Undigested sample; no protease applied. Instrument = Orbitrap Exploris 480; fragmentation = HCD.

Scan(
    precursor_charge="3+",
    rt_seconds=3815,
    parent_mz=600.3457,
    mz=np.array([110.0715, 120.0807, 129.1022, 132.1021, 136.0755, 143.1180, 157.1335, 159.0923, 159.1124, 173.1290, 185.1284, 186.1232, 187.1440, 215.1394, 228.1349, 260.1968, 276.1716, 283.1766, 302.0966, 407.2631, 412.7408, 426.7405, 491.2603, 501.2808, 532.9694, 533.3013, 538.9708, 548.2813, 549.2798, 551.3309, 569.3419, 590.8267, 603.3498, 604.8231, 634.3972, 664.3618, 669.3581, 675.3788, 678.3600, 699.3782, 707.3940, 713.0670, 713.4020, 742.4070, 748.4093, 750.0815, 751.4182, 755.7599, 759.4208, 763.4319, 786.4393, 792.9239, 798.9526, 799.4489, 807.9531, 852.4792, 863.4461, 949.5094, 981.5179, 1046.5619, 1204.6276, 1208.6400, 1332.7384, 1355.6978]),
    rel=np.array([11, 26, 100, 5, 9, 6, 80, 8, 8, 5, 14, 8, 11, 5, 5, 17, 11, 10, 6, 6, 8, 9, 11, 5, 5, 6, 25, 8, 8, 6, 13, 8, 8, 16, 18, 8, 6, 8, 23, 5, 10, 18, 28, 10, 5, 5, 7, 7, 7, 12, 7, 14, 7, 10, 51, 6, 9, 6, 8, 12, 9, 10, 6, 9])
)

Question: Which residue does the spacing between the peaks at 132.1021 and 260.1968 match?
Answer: The residue mass of lysine (K) is 128.0950, which matches the gap of 128.0947.

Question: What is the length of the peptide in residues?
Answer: It contains 17 residues.

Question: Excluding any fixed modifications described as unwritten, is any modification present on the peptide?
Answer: Nope.

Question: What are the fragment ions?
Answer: y_1 +L (132.1021); y_2 +K (260.1968); y_3 +F (407.2631); y_6 +GGL (634.3972); y_7 +E (763.4319); y_8 +W (949.5094); y_9 +P (1046.5619); y_11 +GT (1204.6276); y_12 +K (1332.7384); y_14^2 +GK (759.4208); y_15^2 +P (807.9531); y_15^3 (538.9708); b_2 +AI (185.1284); y_15-18^2 (798.9526); y_15-17^2 (799.4489); a_2 (157.1335); int(GGL) (228.1349); int(PGK) (283.1766); int(PGKKGT) (569.3419); imm F (120.0807); imm W (159.0923)

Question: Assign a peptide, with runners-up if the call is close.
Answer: AIPGKKGTPWEGGLFKL
Confidence in the match: very high